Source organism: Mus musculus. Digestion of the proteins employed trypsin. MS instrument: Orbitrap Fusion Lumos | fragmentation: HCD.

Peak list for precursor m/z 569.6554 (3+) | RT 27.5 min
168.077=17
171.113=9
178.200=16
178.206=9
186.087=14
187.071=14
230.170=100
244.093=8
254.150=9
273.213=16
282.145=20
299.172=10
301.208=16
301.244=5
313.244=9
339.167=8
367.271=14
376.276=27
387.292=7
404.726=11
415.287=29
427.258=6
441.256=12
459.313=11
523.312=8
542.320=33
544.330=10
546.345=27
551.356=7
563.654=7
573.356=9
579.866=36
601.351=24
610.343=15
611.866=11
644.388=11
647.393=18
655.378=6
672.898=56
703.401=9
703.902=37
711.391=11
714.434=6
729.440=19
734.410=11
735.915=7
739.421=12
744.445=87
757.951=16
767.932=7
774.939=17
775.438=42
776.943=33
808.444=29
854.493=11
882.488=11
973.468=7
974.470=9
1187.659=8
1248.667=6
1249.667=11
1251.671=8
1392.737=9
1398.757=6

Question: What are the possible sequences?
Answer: QGLGEGK[TMT6plex]PTSM[Oxidation]K[TMT6plex]
Confidence in the match: 0.99

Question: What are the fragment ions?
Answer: 230.170 tag ion, 744.445 y5-CH4SO, 579.866 y7-CH4SO 2+, 808.444 y5, 376.276 y1, 546.345 y3-CH4SO, 282.145 b3-NH3, 647.393 y4-CH4SO, 168.077 b2-H2O, 610.343 y3, 186.087 b2, 441.256 b7-H2O 2+, 611.866 y7 2+, 882.488 b7-NH3, 711.391 y4, 404.726 y5 2+, 459.313 y2-CH4SO, 299.172 b3, 523.312 y2, 339.167 b4-NH3, 563.654 prec-H2O 3+

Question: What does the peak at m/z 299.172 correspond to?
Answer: The peak at m/z 299.172 comes from b3, that is, the first 3 residues (QGL), charge 1+.

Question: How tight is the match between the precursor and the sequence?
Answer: Calculation gives m/z 569.6552, hence an error of +0.3 ppm.

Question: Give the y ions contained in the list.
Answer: y1, y2, y3, y4, y5 and y7.

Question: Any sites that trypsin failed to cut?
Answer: Missed sites: 0.